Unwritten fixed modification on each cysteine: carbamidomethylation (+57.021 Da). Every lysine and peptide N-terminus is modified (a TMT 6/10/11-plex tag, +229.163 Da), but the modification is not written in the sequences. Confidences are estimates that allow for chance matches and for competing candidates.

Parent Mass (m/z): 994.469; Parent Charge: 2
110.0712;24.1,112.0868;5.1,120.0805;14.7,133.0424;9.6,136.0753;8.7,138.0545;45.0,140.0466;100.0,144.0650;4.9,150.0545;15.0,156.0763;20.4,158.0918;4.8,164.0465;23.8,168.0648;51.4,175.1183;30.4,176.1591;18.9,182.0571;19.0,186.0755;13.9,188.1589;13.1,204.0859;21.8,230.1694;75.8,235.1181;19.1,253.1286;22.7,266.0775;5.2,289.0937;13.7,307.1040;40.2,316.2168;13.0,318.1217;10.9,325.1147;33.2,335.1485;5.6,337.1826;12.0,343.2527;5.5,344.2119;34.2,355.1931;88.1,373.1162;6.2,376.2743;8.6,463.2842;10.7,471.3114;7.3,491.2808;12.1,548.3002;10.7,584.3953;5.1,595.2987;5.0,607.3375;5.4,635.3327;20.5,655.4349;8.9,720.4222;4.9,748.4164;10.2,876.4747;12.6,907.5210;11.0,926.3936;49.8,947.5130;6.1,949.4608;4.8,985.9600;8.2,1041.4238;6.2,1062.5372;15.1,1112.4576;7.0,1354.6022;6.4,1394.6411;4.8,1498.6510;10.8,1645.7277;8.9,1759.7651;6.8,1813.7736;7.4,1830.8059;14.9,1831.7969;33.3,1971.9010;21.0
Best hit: NFGSLQADGCNFLCR
ID confidence: confident, 99%
Modified residues: only the fixed ones
Elemental formula: C81[13C]4H131N24[15N]O26S2
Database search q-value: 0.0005
Protein match: Cation-dependent mannose-6-phosphate receptor (NEMVEDRAFT_v1g239723, A7RP75)
Residues: 205-219
Neutral mass: 1986.923 Da
Labelled peaks:
110.0712;24.1 "unassigned",112.0868;5.1 "immonium R-NH3",120.0805;14.7 "immonium F",133.0424;9.6 "immonium C(cam)",136.0753;8.7 "unassigned",138.0545;45.0 "unassigned",140.0466;100.0 "unassigned",144.0650;4.9 "unassigned",150.0545;15.0 "unassigned",156.0763;20.4 "unassigned",158.0918;4.8 "y1-NH3",164.0465;23.8 "unassigned",168.0648;51.4 "unassigned",175.1183;30.4 "y1",176.1591;18.9 "unassigned",182.0571;19.0 "unassigned",186.0755;13.9 "unassigned",188.1589;13.1 "unassigned",204.0859;21.8 "unassigned",230.1694;75.8 "intact tag",235.1181;19.1 "unassigned",253.1286;22.7 "unassigned",266.0775;5.2 "unassigned",289.0937;13.7 "unassigned",307.1040;40.2 "unassigned",316.2168;13.0 "a1",318.1217;10.9 "y2-NH3",325.1147;33.2 "unassigned",335.1485;5.6 "y2",337.1826;12.0 "unassigned",343.2527;5.5 "unassigned",344.2119;34.2 "b1",355.1931;88.1 "unassigned",373.1162;6.2 "unassigned",376.2743;8.6 "unassigned",463.2842;10.7 "a2",471.3114;7.3 "unassigned",491.2808;12.1 "b2",548.3002;10.7 "b3",584.3953;5.1 "unassigned",595.2987;5.0 "y4",607.3375;5.4 "a4",635.3327;20.5 "b4",655.4349;8.9 "unassigned",720.4222;4.9 "a5",748.4164;10.2 "b5",876.4747;12.6 "b6",907.5210;11.0 "unassigned",926.3936;49.8 "y7",947.5130;6.1 "b7",949.4608;4.8 "unassigned",985.9600;8.2 "precursor-NH3++",1041.4238;6.2 "y8",1062.5372;15.1 "b8",1112.4576;7.0 "y9",1354.6022;6.4 "unassigned",1394.6411;4.8 "unassigned",1498.6510;10.8 "unassigned",1645.7277;8.9 "unassigned",1759.7651;6.8 "unassigned",1813.7736;7.4 "unassigned",1830.8059;14.9 "unassigned",1831.7969;33.3 "unassigned",1971.9010;21.0 "unassigned"

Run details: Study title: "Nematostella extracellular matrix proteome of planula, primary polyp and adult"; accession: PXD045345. The sample material stems from Nematostella vectensis. Conditions of this sample: material: decellularized mesoglea (extracellular matrix). Proteolytic enzyme: trypsin. Measured on Q Exactive.